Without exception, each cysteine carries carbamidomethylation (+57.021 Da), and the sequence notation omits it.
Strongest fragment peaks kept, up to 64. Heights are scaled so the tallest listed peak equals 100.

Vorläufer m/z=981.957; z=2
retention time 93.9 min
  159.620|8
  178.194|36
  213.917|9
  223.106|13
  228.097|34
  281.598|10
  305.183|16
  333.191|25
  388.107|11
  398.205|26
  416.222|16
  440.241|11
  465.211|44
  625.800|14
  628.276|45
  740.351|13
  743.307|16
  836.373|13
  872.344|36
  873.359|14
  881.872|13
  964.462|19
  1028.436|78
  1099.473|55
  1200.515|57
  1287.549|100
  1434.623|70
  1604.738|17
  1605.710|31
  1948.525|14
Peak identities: 305.183 = y3 +ASK, 465.211 = y4 +C, 628.276 = y5 +Y, 743.307 = y6 +D, 872.344 = y7 +E, 1028.436 = y9 +GV, 1099.473 = y10 +A, 1200.515 = y11 +T, 1287.549 = y12 +S, 1434.623 = y13 +F, 1604.738 = y15 +GL, 416.222 = b5, 228.097 = b3-H2O, 398.205 = b5-H2O
Shortlist:
  ASSLGLFSTAGVEDYCASK - 99%
PTMs: only the fixed ones
Chemical formula: C84H131N21O31S
Explained intensity: 71%
Observed mass: 1961.899 Da
Cleavage: one end was not made by the enzyme
Residues the ladder does not order: A1-L4, G11-V12, A17-K19

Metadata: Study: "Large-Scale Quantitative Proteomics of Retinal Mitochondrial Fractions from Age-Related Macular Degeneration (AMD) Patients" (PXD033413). Taxonomy: Homo sapiens. The sample: material: retinal pigment epithelium, organelle-enriched fraction; clinical group: early AMD (Minnesota Grading System stage 2). The digest was prepared with trypsin. Acquisition was done on Orbitrap Fusion Lumos.